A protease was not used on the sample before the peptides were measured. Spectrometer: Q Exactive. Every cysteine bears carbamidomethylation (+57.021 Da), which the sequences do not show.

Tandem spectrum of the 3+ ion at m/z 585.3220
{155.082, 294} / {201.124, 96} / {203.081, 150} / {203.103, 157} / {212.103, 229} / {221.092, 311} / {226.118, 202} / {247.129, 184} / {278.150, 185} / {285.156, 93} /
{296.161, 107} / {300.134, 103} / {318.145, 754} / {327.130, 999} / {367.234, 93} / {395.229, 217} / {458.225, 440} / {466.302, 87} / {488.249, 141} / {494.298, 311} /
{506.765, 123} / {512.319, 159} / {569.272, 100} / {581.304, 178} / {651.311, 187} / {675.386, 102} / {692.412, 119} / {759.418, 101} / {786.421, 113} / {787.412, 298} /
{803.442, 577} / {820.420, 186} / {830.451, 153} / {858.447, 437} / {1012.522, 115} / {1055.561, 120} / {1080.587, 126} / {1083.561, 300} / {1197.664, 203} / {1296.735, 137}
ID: KVGINYQPPTVVPGGDL (0.90)
Mods: none | Chemical formula: C80H128N20O24 | Calculated monoisotopic mass: 1752.9410 Da | Precursor error: +1.8 ppm | Intensity explained: 47% | Backbone bonds with an ion: 6 of 16 | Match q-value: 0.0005 | Residues whose order the peaks leave open: K1-N5, P8-V11, P13-G15, D16-L17
Peak annotations: 212.103 internal PGG | 247.129 y2 | 278.150 internal PPT-H2O | 285.156 internal GIN | 296.161 internal PPT | 327.130 internal PGGD | 395.229 internal PPTV | 458.225 y5 | 494.298 internal PPTVV | 512.319 b5 | 675.386 b6 | 786.421 b7-NH3 | 803.442 b7 | 1080.587 b10-H2O | 1197.664 b11 | 1296.735 b12